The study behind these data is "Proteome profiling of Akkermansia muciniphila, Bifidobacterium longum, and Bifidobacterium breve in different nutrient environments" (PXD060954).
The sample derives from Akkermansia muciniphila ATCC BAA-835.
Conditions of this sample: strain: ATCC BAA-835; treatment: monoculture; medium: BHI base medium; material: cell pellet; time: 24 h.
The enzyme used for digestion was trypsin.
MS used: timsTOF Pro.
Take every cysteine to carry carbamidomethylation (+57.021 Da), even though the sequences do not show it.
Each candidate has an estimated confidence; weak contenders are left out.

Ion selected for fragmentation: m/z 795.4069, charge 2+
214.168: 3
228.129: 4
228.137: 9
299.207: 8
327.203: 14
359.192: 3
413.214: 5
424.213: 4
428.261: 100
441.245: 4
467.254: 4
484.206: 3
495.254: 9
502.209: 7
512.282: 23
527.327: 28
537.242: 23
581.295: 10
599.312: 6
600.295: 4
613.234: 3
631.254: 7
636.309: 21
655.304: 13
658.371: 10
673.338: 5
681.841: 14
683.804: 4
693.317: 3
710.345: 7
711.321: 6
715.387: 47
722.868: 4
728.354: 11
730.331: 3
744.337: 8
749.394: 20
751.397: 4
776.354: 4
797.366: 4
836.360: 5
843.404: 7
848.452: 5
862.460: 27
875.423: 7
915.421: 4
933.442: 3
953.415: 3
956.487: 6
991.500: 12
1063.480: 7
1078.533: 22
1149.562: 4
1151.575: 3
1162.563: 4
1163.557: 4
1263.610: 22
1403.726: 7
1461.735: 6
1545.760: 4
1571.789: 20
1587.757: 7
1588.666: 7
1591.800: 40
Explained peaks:
mz,ion
428.261,y(4)
527.327,y(5) +V
658.371,y(6) +M
715.387,y(7) +G
862.460,y(8) +F
991.500,y(9) +E
1078.533,y(10) +S
1149.562,y(11) +A
1263.610,y(12) +N
681.841,y(13)++ +V
1461.735,y(14) +V
228.137,b(3) +GAV
327.203,b(4) +V
441.245,b(5) +N
512.282,b(6) +A
599.312,b(7) +S
728.354,b(8) +E
875.423,b(9) +F
1063.480,b(11) +GM
1162.563,b(12) +V
673.338,y(13)-NH3++
722.868,y(14)-NH3++
424.213,b(5)-NH3
495.254,b(6)-NH3
581.295,b(7)-H2O
710.345,b(8)-H2O
711.321,b(8)-NH3
915.421,b(10)-NH3
299.207,a(4)
1163.557,b(12) 13C
Best candidate: GAVVNASEFGMVPGVR 99%
Formula: C69H112N20O21S | Calculated monoisotopic mass: 1588.8032 Da | Precursor mass error: -2.5 ppm | Backbone bonds with an ion: 11 of 15 | Source protein: Alpha-1,3-galactosidase B (glaB, B2UNU8) | Location: 216-231 | Residues the ladder does not order: G1-A2, P13-R16
Probably co-isolated: TGDIDELVLVGGM(+15.99)TR (2+, m/z 796.40): y(5) 537.242, b(6) 631.254, y(6) 636.309, b(7) 744.337, y(7) 749.394, b(8) 843.404, b(9) 956.487